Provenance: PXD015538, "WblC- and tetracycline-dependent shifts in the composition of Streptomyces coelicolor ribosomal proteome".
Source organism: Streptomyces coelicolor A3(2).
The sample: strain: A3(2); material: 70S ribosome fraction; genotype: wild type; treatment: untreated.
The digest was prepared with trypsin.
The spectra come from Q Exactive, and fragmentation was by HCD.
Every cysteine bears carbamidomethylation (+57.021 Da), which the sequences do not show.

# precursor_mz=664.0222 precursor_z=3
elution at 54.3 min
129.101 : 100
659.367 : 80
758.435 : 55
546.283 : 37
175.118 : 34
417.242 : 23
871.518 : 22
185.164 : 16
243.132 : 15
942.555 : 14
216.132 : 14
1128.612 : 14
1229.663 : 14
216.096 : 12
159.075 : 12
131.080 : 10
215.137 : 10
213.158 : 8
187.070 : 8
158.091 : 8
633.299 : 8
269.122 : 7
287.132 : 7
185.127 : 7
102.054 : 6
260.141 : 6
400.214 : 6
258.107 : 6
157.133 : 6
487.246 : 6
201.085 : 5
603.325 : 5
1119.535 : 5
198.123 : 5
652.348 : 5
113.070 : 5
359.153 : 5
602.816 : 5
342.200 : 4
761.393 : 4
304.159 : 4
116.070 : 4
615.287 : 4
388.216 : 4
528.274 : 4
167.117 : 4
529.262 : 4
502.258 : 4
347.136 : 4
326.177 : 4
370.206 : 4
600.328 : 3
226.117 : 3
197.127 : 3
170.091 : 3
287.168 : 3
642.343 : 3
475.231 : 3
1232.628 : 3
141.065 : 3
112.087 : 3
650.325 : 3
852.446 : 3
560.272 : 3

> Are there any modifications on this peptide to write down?
No, nothing to report.

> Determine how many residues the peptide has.
Peptide length = 18 residues.

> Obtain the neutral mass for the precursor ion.
The calculation (m/z − 1.00728) × 3 returns 1989.045 Da.

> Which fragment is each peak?
659.367 [y5], 758.435 [y6], 546.283 [y4], 175.118 [y1], 417.242 [y3], 871.518 [y7], 185.164 [internal-LV-CO], 243.132 [internal-IE], 942.555 [y8], 216.132 [internal-SK], 1128.612 [y10], 1229.663 [y11], 216.096 [internal-TN], 159.075 [b2], 131.080 [a2], 215.137 [internal-IE-CO], 213.158 [internal-LV], 187.070 [internal-GE], 158.091 [y1-NH3], 633.299 [b6], 287.132 [y2-NH3], 185.127 [internal-AL], 102.054 [Imm-E], 260.141 [internal-MK], 400.214 [y3-NH3], 258.107 [internal-GEA], 157.133 [internal-AL-CO], 201.085 [internal-EA], 1119.535 [b11], 198.123 [internal-SK-H2O], 359.153 [internal-TGEA], 342.200 [internal-VIE], 761.393 [b7], 304.159 [y2], 615.287 [b6-H2O], 388.216 [b4], 528.274 [y4-H2O], 529.262 [y4-NH3], 502.258 [b5], 347.136 [internal-TNM], 370.206 [b4-H2O], 287.168 [b3], 642.343 [y5-NH3], 475.231 [internal-KTNM], 1232.628 [b12], 141.065 [b2-H2O], 112.087 [Imm-R-NH3], 852.446 [y15++], 560.272 [b11++]

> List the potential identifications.
ASKTNMKTGEALVIELER
Conf.: secure

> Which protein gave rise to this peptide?
Small ribosomal subunit protein uS4 (rpsD, Q9KXP5), residues 75 to 92.

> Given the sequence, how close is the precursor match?
Error in ppm: -5.9 (calculated m/z 664.0261).

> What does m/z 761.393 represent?
The ion observed at m/z 761.393 is b7. It represents the first 7 residues (ASKTNMK), charge 1+.